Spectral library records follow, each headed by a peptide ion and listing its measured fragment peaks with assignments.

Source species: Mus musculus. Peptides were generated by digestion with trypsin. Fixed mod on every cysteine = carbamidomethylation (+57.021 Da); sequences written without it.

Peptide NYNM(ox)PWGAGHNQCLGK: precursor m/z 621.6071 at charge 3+
```
110.071=23 <Imm-H>
125.071=10
129.102=44 <y1-H2O>
130.086=13 <y1-NH3>
136.076=84 <Imm-Y>
146.060=18
147.113=23 <y1>
159.092=10 <Imm-W>
170.093=14
175.119=22
181.061=28
185.165=12
186.124=11 <y2-H2O>
191.081=11
199.144=11
204.134=34 <y2>
233.091=26
250.118=100 <a2>
256.144=19 <internal PW-CO>
261.087=19 <b2-NH3>
262.085=27 <internal NM(ox)>
278.113=37 <b2>
284.139=18 <internal PW>
317.219=10 <y3>
375.132=10 <b3-NH3>
392.156=15 <b3>
477.250=10 <y4>
521.248=26 <y10++>
605.306=10 <y5>
606.279=11 <internal PWGAGH>
614.287=26 <y11++>
662.814=85 <y12++>
704.327=17
719.349=24 <y6>
848.378=12
913.430=24 <y8>
984.469=14 <y9>
1041.491=55 <y10>
1227.583=10
1324.622=24 <y12>
```
Probability correct: 0.99

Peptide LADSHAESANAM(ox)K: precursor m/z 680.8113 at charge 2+
```
110.072=24 <Imm-H>
129.102=47 <y1-H2O>
130.086=11 <y1-NH3>
147.113=25 <y1>
157.134=18 <a2>
185.128=21 <b2>
225.098=12 <internal SH>
230.150=17 <y2-CH4SO>
294.148=21 <y2>
455.720=16 <y9-CH4SO++>
487.721=18 <y9++>
496.249=24 <a5>
498.724=12 <b10++>
499.236=14 <y10-CH4SO++>
506.234=10 <b5-H2O>
524.245=20 <b5>
531.235=17 <y10++>
548.624=10
556.753=21 <y11-CH4SO++>
573.295=11 <y6-CH4SO>
588.753=15 <y11++>
592.269=16 <y12-CH4SO++>
595.284=19 <b6>
617.303=20
624.265=10 <y12++>
637.295=10 <y6>
639.806=13
640.302=13
648.812=100 <parent-CH4SO++>
702.338=22 <y7-CH4SO>
724.326=13 <b7>
766.336=21 <y7>
773.378=35 <y8-CH4SO>
811.352=10 <b8>
837.375=32 <y8>
864.384=10 <b9-H2O>
910.435=12 <y9-CH4SO>
996.443=18 <b10>
1067.477=25 <b11>
1096.539=12
```
Probability correct: 0.99

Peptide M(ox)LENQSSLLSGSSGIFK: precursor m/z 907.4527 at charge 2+
```
120.081=69 <Imm-F>
129.102=42 <y1-H2O>
130.086=19 <y1-NH3>
136.076=22
147.113=48 <y1>
169.134=29
175.119=21
185.165=85
197.128=30 <b2-CH4SO>
213.160=65
233.131=100 <a2>
233.164=27 <internal IF-CO>
261.126=81 <b2>
261.159=23 <internal IF>
294.181=49 <y2>
296.196=30 <internal SLL-H2O>
314.207=34 <internal SLL>
347.229=23
367.234=25
390.170=64 <b3>
504.213=22 <b4>
551.323=21 <y5>
632.268=26 <b5>
695.372=48 <y7>
715.354=24
769.427=19
782.403=97 <y8>
801.396=36
895.484=63 <y9>
1008.574=37 <y10>
1053.568=35
1095.599=60 <y11>
1168.599=19
1182.637=90 <y12>
1282.640=40
1310.693=20 <y13>
1424.732=44 <y14>
1429.701=33
1553.765=24 <y15>
1601.796=24
```
Probability correct: 0.99

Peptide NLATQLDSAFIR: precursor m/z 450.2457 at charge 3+
```
101.071=19 <Imm-Q>
110.071=9
120.081=56 <Imm-F>
129.102=17
131.081=8
136.076=25
155.081=11 <internal AT-H2O>
155.117=10
157.133=9
158.093=10 <y1-NH3>
159.091=11
173.092=11 <internal AT>
175.119=60 <y1>
183.112=21
185.165=12
200.139=79 <a2>
228.134=62 <b2>
229.115=10
230.111=10 <internal TQ>
233.165=11
271.176=15 <a3>
283.140=16
288.203=28 <y2>
299.171=32 <b3>
382.207=19 <b4-H2O>
400.220=17 <b4>
418.242=9 <y3-NH3>
435.270=86 <y3>
473.214=10
506.309=34 <y4>
510.273=12
528.277=12 <b5>
531.289=10
593.340=100 <y5>
635.305=11
644.368=10
690.355=19 <y6-H2O>
708.366=77 <y6>
803.438=11 <y7-H2O>
821.453=20 <y7>
```
Probability correct: 0.99

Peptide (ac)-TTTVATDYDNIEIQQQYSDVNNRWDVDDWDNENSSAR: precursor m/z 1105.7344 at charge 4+
```
136.076=11 <Imm-Y>
138.055=15
167.081=9
168.065=10
204.086=15
209.092=9
227.103=12 <b2-H2O>
292.129=8 <internal QY>
310.139=53
328.150=100 <b3-H2O>
346.160=26 <b3>
427.218=84 <b4-H2O>
445.228=32 <b4>
516.266=19 <b5>
534.266=9 <y5>
777.346=24 <y7>
793.334=7
892.375=10 <y8>
1046.933=13 <y17++>
1078.456=19 <y9>
1096.472=12 <y18++>
1096.972=17 <y18++ M+1>
1154.479=9
1193.476=13 <y10>
1197.511=20 <y20++>
1279.036=20 <y21++>
1279.534=35 <y21++ M+1>
1308.512=7 <y11>
1334.557=10 <y22-NH3++>
1343.071=9 <y22++>
1398.585=11 <y23-NH3++>
1407.068=9 <y23++>
1407.562=24 <y12>
1408.085=11
1408.543=10
1462.584=12 <y24-NH3++>
1471.097=11 <y24++>
1471.594=22 <y24++ M+1>
1527.639=9 <y25++>
1592.152=13
```
Probability correct: 0.99